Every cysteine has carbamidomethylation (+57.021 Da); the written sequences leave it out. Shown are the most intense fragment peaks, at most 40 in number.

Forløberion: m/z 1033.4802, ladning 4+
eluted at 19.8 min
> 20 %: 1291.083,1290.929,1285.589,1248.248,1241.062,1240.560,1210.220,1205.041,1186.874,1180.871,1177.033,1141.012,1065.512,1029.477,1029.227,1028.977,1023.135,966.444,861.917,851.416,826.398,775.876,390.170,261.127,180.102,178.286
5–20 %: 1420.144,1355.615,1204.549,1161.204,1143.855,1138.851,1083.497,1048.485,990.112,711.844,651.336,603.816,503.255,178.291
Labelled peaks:
261.127	b2
390.170	b3
503.255	b4
651.336	y5
711.844	b12²⁺
775.876	b13²⁺
826.398	b14²⁺
851.416	y7
861.917	b15²⁺
966.444	y8
1028.977	precursor-H2O⁴⁺
1029.227	precursor-NH3⁴⁺
1029.477	precursor-NH3⁴⁺ isotope
1048.485	y9-NH3
1065.512	y9
1083.497	y20²⁺
1141.012	y21²⁺
1143.855	y32³⁺
1205.041	y23²⁺
1210.220	y34³⁺
1240.560	y24²⁺
1241.062	y24²⁺ isotope
1290.929	y36³⁺
1291.083	y25²⁺
Suggested sequence: LM(+15.99)EIAQQQHAQQQTAGADASANNAKDDDVVDAEFEEVK, probability 0.90
Molecular formula: C170H268N50O68S
Calculated monoisotopic mass: 4129.8771 Da
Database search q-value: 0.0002
From protein: Chaperone protein DnaK (dnaK, P0A6Z0)
Protein positions: 598-635
Order not shown by the fragments: L1-M2, A5-Q6, Q7-Q12, G16-A17, A19-V29, A32-E33, F34-K38

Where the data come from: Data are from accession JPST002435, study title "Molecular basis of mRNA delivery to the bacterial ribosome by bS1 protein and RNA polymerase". Organism: Escherichia coli. Experimental condition: fraction: peptide SEC fraction 6. Protease for the digest: trypsin. The fragmentation method was HCD, and the measurements were made on Orbitrap Fusion Lumos.